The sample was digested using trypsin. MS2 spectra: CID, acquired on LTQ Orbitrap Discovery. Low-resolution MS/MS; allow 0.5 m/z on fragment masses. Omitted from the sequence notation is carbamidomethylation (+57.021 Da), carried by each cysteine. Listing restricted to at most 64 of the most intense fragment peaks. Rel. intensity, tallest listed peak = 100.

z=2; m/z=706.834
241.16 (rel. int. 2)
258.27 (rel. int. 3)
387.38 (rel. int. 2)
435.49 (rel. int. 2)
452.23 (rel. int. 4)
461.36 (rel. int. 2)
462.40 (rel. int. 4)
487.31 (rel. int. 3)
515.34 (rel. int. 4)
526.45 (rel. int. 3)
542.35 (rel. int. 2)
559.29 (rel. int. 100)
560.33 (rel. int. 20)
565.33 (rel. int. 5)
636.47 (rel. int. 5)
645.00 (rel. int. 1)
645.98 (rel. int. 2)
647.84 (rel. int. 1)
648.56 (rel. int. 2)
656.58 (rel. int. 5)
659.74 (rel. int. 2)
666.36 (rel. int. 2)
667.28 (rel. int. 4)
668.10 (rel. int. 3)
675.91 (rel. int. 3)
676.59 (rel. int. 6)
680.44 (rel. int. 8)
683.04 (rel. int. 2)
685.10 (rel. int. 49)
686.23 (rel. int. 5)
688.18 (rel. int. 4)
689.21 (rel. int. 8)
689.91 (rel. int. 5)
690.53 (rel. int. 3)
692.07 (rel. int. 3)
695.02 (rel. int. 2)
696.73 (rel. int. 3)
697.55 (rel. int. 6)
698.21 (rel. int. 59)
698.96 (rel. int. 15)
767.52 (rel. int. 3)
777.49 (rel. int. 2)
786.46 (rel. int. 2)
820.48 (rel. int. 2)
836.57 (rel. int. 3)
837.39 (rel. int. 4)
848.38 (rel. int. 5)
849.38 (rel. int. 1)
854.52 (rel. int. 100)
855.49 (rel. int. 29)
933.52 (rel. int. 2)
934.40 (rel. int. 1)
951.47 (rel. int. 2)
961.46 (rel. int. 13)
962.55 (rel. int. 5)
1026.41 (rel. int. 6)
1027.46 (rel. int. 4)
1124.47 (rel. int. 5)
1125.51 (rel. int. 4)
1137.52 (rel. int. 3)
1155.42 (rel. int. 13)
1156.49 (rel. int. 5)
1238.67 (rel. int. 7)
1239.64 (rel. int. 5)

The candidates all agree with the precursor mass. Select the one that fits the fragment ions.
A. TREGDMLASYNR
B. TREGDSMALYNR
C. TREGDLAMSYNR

B fits best. For the b and y ions, the match counts are 12 for A, 17 for B and 11 for C.

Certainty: 99%
Annotated peaks: [(241.16, "b2-NH3"), (258.27, "b2"), (452.23, "y3"), (559.29, "b5"), (560.33, "b5 M+1"), (565.33, "y4"), (636.47, "y5"), (698.21, "parent-H2O++"), (767.52, "y6"), (777.49, "b7"), (836.57, "y7-H2O"), (837.39, "y7-NH3"), (848.38, "b8"), (849.38, "b8 M+1"), (854.52, "y7"), (855.49, "y7 M+1"), (961.46, "b9"), (962.55, "b9 M+1"), (1026.41, "y9"), (1027.46, "y9 M+1"), (1124.47, "b10"), (1125.51, "b10 M+1"), (1137.52, "y10-H2O"), (1155.42, "y10"), (1156.49, "y10 M+1"), (1238.67, "b11"), (1239.64, "b11 M+1")]